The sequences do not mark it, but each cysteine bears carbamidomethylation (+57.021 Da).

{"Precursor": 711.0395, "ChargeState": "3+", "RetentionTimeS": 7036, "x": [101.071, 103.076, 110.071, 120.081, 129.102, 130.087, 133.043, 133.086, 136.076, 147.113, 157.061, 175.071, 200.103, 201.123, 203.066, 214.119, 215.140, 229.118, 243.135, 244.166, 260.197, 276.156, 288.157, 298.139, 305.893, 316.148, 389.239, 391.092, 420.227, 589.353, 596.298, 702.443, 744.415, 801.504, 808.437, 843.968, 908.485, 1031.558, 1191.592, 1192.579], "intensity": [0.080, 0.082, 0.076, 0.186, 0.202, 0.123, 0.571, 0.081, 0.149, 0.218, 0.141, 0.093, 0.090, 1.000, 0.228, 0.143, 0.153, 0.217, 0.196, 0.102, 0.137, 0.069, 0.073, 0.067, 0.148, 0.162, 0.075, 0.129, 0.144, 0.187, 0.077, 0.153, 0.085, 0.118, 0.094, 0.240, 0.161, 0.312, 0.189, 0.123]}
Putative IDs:
#1 SDLEAQVESLRQELLCLK - fairly high
Modified residues: only the fixed ones
Elemental formula: C90H155N25O32S
Intensity explained: 38%
Bonds covered: 7 of 17
Protein match: Keratin, type I cuticular Ha3-II (Krt33b, Q61897)
Location: 174-191
Protein's organism: Mus musculus
Measured neutral mass: 2130.097 Da
Fragment annotation: 101.071 = immonium Q; 129.102 = y1-H2O; 130.087 = y1-NH3; 133.043 = immonium C(cam); 147.113 = y1; 175.071 = a2; 203.066 = b2; 260.197 = y2; 288.157 = a3; 298.139 = b3-H2O; 316.148 = b3; 420.227 = y3; 744.415 = y12²⁺; 843.968 = y14²⁺; 908.485 = y15²⁺

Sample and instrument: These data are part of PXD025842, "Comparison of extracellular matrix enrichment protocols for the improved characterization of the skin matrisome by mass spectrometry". Taxonomy: Mus musculus. Skin fractionated by sequential buffers; 10 µg soluble protein or 5 mg pellet reduced, alkylated, PNGase-F deglycosylated, Lys-C/trypsin digested, C18 desalted; LC-MS/MS on Q Exactive HF. Recorded for this sample: material: back skin; extract: enzymatic decellularization (phospholipase A2). Enzymatic digestion was performed using trypsin. Acquisition was done on Q Exactive HF.